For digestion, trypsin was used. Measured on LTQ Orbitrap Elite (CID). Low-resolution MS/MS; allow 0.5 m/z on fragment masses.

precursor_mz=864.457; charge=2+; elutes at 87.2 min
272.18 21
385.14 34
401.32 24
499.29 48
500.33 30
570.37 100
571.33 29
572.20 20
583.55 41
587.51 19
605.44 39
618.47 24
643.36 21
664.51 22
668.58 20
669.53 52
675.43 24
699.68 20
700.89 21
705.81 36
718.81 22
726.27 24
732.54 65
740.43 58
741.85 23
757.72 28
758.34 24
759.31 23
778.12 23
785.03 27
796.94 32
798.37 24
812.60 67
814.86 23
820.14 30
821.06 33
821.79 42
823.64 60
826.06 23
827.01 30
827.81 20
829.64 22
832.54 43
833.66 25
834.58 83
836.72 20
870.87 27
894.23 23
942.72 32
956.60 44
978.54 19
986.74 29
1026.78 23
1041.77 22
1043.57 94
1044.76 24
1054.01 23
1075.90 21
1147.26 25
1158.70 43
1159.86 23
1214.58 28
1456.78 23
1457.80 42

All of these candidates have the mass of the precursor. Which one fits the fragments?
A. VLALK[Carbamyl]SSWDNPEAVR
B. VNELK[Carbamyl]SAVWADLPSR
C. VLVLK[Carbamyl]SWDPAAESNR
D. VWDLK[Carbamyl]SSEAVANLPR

Answer: D

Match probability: 90%
What each peak is:
570.37  y5
1043.57  y10
740.43  y7
669.53  y6
499.29  y4
956.60  y9
1158.70  b10
385.14  y3
571.33  y5 isotope
1214.58  y11
401.32  b3
1044.76  y10 isotope
1159.86  b10 isotope
1456.78  b13
814.86  y14++
664.51  y12++
272.18  y2